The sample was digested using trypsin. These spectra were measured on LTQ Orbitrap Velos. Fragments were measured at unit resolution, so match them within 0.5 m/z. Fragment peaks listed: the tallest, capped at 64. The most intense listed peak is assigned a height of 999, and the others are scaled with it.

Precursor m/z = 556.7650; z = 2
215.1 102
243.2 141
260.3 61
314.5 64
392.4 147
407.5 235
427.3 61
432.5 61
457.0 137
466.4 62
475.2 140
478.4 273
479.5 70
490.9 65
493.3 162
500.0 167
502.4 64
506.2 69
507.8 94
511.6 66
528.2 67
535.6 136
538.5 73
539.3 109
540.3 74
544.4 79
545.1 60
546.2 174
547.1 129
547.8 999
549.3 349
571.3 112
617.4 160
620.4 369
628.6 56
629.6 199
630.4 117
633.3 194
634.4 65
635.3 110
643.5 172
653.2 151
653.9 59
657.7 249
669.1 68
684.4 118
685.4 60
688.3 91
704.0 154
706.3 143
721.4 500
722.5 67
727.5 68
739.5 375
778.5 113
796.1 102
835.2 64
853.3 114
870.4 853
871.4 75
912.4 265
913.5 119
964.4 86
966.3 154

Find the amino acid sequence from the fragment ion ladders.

The neutral mass calculated from the precursor m/z 556.7650 and charge 2+ is 1111.515 Da.

y ladder as read from the C-terminus, with water plus a proton (19.018) as the base:
y2 260.3: +241.3 = a mass that would fit K/Q + L/I
y3 407.5: +147.2 = F
y4 478.4: +70.9 = A
y5 549.3: +70.9 = A
y6 620.4: +71.1 = A
y7 721.4: +101.0 = T
y8 870.4: +149.0 = C(+45.99)
Gap from the last y ion to MH+: 242.1 = a mass that would fit E + L/I, or K/Q + N

Here is the b series, read from the N-terminus and starting from a proton (1.007):
b(n) 243.2: +242.2 = a mass that would fit E + L/I, or K/Q + N
b(n) 392.4: +149.2 = C(+45.99)
b(n) 493.3: +100.9 = T
b(n) 635.3: +142.0 = tentatively A + A
b(n) 706.3: +71.0 = A
b(n) 853.3: +147.0 = F
b(n) 966.3: +113.0 = L/I
Difference between MH+ less water and the last b ion: 128.2 = K/Q

The steps fix [gap 242.2]C(+45.99)TAAAFL(K/Q), where a mass stands for residues that they leave open. L is written for L/I.

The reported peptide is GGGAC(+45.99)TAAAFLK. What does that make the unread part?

Gap 242.2 -> GGGA (242.102)
Calculated mass 1111.515 Da; observed 1111.515 Da.

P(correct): 0.99
Ion assignments: {"215.1": "a4", "243.2": "b4", "260.3": "y2", "392.4": "b5", "407.5": "y3", "475.2": "b6-H2O", "478.4": "y4", "479.5": "y4+i", "493.3": "b6", "500.0": "y10^2", "528.2": "y11^2", "546.2": "b7-H2O", "547.8": "parent-H2O^2", "549.3": "y5", "620.4": "y6", "635.3": "b8", "688.3": "b9-H2O", "706.3": "b9", "721.4": "y7", "722.5": "y7+i", "835.2": "b10-H2O", "853.3": "b10", "870.4": "y8", "871.4": "y8+i", "966.3": "b11"}